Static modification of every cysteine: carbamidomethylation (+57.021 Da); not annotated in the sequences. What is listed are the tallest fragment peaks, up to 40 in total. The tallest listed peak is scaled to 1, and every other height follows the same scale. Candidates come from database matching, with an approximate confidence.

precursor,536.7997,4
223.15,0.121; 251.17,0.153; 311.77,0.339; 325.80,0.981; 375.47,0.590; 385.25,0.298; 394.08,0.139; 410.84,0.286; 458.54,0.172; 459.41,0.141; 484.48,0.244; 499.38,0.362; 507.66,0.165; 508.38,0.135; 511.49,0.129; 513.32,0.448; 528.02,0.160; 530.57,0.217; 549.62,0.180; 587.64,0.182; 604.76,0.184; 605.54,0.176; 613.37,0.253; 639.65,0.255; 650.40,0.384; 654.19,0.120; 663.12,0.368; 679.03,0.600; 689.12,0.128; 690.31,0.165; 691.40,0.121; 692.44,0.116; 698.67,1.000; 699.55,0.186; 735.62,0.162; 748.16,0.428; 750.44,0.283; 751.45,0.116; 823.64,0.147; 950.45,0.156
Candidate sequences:
- RLDGAHVAFLQSVHNPVGVK (very strong, 99%)
Modified residues: none | Molecular formula: C96H154N30O26 | Calculated mass: 2143.1651 Da | Matched intensity: 65% | Backbone bonds with an ion: 10 of 19
Ions assigned:
  325.80 b6²⁺
  375.47 b7²⁺
  385.25 b3
  410.84 b8²⁺
  484.48 b9²⁺
  499.38 y5
  511.49 b14³⁺
  513.32 b5
  549.62 b15³⁺
  587.64 y17³⁺
  604.76 b11²⁺
  613.37 y6
  650.40 b6
  663.12 y12²⁺
  698.67 y13²⁺
  748.16 y14²⁺
  750.44 y7
  751.45 y7+i
  823.64 b15²⁺
  950.45 b18²⁺ or b9-NH3

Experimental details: Source organism: Cutibacterium granulosum DSM 20700. Proteins were cut into peptides with trypsin. The instrument was Orbitrap Fusion Lumos, and the fragmentation method was CID. MS2 resolution: low (0.5 m/z tolerance).